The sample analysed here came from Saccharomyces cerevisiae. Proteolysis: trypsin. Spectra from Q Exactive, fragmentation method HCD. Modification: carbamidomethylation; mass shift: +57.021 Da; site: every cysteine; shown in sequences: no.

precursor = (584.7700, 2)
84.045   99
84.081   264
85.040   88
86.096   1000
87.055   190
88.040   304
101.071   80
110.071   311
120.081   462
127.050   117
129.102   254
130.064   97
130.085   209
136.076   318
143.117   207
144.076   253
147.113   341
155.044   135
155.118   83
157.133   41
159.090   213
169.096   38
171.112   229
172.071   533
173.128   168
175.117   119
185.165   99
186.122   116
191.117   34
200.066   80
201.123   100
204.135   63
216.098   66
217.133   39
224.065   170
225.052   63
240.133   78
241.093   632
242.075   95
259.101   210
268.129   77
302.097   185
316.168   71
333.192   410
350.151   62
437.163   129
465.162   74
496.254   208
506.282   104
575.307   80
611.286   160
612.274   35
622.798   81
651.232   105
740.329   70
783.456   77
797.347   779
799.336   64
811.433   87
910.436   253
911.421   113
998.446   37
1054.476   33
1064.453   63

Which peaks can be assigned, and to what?
147.11 = y1, 333.19 = y2, 496.25 = y3, 611.29 = y4, 740.33 = y5, 797.35 = y6, 910.44 = y7, 1054.48 = y9, 172.07 = b2, 259.10 = b3, 129.10 = y1-H2O, 130.09 = y1-NH3, 316.17 = y2-NH3, 155.04 = b2-NH3, 241.09 = b3-H2O, 242.08 = b3-NH3, 87.06 = a1, 144.08 = a2, 143.12 = IG-CO internal, 171.11 = IG internal, 173.13 = SI-CO internal, 201.12 = SI internal, 302.10 = GED internal, 350.15 = YW internal, 465.16 = GEDY internal, 84.05 = E-H2O immonium, 84.08 = K-NH3 immonium, 86.10 = L/I immonium, 88.04 = D immonium, 136.08 = Y immonium, 159.09 = W immonium

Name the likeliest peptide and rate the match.
NGSIGEDYWK
Confidence: 0.90

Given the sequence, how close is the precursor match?
The calculated m/z comes out at 584.7671, for an error of +5.0 ppm.

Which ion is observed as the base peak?
What appears at m/z 86.096 is L/I immonium, namely the immonium ion of leucine or isoleucine.